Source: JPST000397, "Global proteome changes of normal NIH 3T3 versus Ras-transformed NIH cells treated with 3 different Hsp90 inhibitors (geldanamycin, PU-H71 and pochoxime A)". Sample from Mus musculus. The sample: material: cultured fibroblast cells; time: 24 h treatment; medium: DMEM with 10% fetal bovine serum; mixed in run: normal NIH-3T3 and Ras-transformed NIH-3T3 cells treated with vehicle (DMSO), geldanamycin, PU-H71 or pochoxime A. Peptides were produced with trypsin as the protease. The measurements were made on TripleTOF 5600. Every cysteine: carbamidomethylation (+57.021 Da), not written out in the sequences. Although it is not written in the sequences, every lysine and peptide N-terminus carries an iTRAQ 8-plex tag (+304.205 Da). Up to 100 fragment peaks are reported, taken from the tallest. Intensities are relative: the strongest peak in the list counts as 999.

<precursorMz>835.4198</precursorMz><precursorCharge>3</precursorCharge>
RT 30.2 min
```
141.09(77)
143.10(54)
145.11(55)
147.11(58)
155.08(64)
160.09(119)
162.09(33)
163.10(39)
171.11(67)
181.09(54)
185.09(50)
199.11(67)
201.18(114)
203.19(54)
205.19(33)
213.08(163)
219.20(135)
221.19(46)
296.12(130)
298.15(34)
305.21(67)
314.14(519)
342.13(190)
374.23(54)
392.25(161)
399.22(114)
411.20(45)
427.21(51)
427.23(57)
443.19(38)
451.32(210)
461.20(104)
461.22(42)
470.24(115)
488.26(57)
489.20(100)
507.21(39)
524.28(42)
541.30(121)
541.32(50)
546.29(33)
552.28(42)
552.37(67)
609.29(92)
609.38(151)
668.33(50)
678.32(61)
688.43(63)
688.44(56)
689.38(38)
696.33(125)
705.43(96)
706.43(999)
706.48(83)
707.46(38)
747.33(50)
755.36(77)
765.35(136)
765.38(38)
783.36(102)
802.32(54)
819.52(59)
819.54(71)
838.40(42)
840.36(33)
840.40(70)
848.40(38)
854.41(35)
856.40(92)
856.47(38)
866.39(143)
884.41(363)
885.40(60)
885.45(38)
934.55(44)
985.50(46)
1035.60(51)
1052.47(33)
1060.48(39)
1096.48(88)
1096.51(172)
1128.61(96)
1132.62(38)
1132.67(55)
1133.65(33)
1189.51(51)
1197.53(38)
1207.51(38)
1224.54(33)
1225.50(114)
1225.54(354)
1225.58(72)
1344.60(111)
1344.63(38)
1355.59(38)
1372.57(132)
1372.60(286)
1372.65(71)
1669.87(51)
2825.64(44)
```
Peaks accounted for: y1 451.32 | y2 552.37 | y3 609.38 | y4 706.43 | y5 819.52 | y6 934.55 | y7 1035.60 | b1 392.25 | b2 552.28 | b3 609.29 | b4 696.33 | b5 783.36 | b6 884.41 | b8 1096.48 | b9 1225.54 | b10 1372.60 | y4-H2O 688.43 | b4-H2O 678.32 | b5-H2O 765.35 | b6-H2O 866.39 | b9-H2O 1207.51 | a2 524.28 | a4 668.33 | a5 755.36 | a9 1197.53 | a10 1344.60 | internal TPD-H2O 296.12 | internal TPD 314.14 | internal PDEF 489.20 | whole tag 305.21
Top hit: SCGSSTPDEFPTDIPGTK
Confidence: 99%
Lower-ranked matches: -
Elemental formula: C93[13C]14H170N26[15N]2O38S; Calculated mass: 2503.2362 Da; Intensity explained: 51%; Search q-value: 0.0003; Protein: Eukaryotic translation initiation factor 2 subunit 3, X-linked (Eif2s3x, Q9Z0N1); Protein positions: 104-121